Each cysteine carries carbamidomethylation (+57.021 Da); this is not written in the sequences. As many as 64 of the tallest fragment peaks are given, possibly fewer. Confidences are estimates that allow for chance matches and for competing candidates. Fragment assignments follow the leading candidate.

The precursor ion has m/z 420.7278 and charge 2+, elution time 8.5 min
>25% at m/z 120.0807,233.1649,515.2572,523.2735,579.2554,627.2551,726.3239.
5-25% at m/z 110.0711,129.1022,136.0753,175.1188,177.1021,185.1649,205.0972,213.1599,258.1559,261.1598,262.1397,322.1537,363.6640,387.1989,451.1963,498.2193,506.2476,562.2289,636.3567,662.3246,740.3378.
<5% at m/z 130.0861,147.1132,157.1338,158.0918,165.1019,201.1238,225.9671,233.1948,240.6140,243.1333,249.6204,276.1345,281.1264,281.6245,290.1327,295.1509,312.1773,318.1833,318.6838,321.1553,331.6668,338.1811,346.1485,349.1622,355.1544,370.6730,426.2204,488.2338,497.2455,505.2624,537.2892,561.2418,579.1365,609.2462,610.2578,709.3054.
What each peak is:
mz,ion
175.1188,y1+ +R
312.1773,y2+ +H
426.2204,y3+ +N
523.2735,y4+ +P
262.1397,y4++
636.3567,y5+ +I
318.6838,y5++
205.0972,b2+ +GF
318.1833,b3+ +I
158.0918,y1-NH3+
295.1509,y2-NH3+
505.2624,y4-H2O+
506.2476,y4-NH3+
177.1021,a2+
349.1622,int(PNH)
110.0711,imm H
120.0807,imm F
Candidates, best first:
  GFIPNHR (very high)
PTMs: none
Share of listed intensity explained: 38%
Backbone bonds with an ion: 5 of 6
Observed mass: 839.441 Da
Order not fixed by the main ion series: G1-F2

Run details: The sample under study is from Scophthalmus maximus. Experimental condition: material: liver lipid droplets; time: 48 hours post-injection; treatment: PBS injection (control). The protein sample was treated with trypsin for digestion. Precursors were fragmented using HCD; instrument: Q Exactive HF.